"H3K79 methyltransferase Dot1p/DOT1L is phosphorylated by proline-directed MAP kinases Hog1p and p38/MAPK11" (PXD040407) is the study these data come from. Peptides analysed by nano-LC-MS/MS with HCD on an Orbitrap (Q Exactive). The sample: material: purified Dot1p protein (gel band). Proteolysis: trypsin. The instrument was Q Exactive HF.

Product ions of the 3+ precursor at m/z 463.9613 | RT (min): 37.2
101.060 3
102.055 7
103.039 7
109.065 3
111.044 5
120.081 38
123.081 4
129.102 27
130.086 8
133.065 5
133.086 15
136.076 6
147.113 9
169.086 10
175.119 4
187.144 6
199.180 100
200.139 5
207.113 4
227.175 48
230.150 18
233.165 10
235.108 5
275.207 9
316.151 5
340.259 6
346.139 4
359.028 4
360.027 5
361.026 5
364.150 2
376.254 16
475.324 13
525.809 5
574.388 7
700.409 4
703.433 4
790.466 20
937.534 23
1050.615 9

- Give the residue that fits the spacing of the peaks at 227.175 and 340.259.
  The step is 113.084; leucine or isoleucine (L/I) has residue mass 113.084 and matches it.

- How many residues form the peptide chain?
  The peptide has 12 residues.

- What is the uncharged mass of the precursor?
  It is 1388.862 Da, since (m/z − 1.00728) × 3 gives that value.

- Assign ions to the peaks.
  147.11 y1, 275.21 y2, 376.25 y3, 475.32 y4, 574.39 y5, 703.43 y6, 790.47 y7, 937.53 y8, 1050.62 y9, 525.81 y9++, 227.18 b2, 340.26 b3, 129.10 y1-H2O, 130.09 y1-NH3, 199.18 a2, 207.11 int. FS-CO, 230.15 int. TK, 235.11 int. FS, 316.15 int. SEV, 346.14 int. FSE-H2O, 364.15 int. FSE, 102.06 Imm-E, 120.08 Imm-F

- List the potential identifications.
  IIILFSEVVTKK (secure)

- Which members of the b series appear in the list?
  b2 and b3.

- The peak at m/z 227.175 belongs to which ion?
  At m/z 227.175 the ion is b2, which denotes the first 2 residues (II), charge 1+.